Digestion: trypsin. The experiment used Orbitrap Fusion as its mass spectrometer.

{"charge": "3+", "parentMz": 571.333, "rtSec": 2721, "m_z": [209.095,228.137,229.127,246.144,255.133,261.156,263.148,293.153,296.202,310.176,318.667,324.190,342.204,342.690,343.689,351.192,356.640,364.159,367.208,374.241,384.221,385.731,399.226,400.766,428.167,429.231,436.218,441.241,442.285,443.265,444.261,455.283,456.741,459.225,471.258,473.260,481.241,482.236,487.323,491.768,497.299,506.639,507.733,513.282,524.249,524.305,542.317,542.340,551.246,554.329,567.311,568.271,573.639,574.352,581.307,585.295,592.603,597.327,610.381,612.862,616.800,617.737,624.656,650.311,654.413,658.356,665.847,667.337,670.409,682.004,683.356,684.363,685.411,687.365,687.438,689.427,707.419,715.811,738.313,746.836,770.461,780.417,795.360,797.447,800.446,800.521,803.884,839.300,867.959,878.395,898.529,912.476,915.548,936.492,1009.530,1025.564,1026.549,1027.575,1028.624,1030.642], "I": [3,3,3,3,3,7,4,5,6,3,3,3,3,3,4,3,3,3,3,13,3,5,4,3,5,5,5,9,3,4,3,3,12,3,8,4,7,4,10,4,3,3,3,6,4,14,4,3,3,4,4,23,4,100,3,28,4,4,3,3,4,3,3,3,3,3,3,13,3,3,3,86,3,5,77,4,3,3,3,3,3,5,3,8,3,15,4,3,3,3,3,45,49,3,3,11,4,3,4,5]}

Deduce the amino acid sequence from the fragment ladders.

For the precursor at m/z 571.333 in charge state 3+, the neutral mass is 1710.977 Da.

y series | from C-terminus | start H2O + H+ (19.018):
y2 261.156: +242.138 = a mass that would fit E + L/I, or K + N
y3 374.241: +113.085 = L/I
y4 487.323: +113.082 = L/I
y5 574.352: +87.029 = S
y6 687.438: +113.086 = L/I
y7 800.521: +113.083 = L/I
y8 915.548: +115.027 = D
y9 1028.624: +113.076 = L/I
MH+ - last y ion: 683.36 = unidentified residues

For the b series, read from the N-terminus and start from a proton (1.007):
b? 471.258: +470.251 = unidentified residues
b? 585.295: +114.037 = N
b? 684.363: +99.068 = V
b? 797.447: +113.084 = L/I
b? 912.476: +115.029 = D
b? 1025.564: +113.088 = L/I

Partial sequence: [470.251]NVLDLLSLL[242.138]. Mass does not tell L from I, so L stands for either.

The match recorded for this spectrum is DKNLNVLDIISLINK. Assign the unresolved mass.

The gap of 470.251 is DKNL, calculated 470.249.
The gap of 242.138 is NK, calculated 242.138.
Calculated mass 1710.988 Da; observed 1710.977 Da.

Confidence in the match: almost certain, 99%
Fragment matches:
261.156	y(2)
293.153	b(5)++
342.204	int LDI
342.690	b(6)++
374.241	y(3)
399.226	b(7)++
400.766	y(7)++
429.231	int DIIS
441.241	int NLNV
455.283	int LDII
456.741	b(8)++
471.258	b(4)
487.323	y(4)
513.282	b(9)++
568.271	b(5)-NH3
574.352	y(5)
585.295	b(5)
612.862	y(11)-NH3++
667.337	b(6)-NH3
670.409	y(6)-NH3
684.363	b(6)
687.438	y(6)
780.417	b(7)-NH3
797.447	b(7)
800.521	y(7)
898.529	y(8)-NH3
912.476	b(8)
915.548	y(8)
1025.564	b(9)
1028.624	y(9)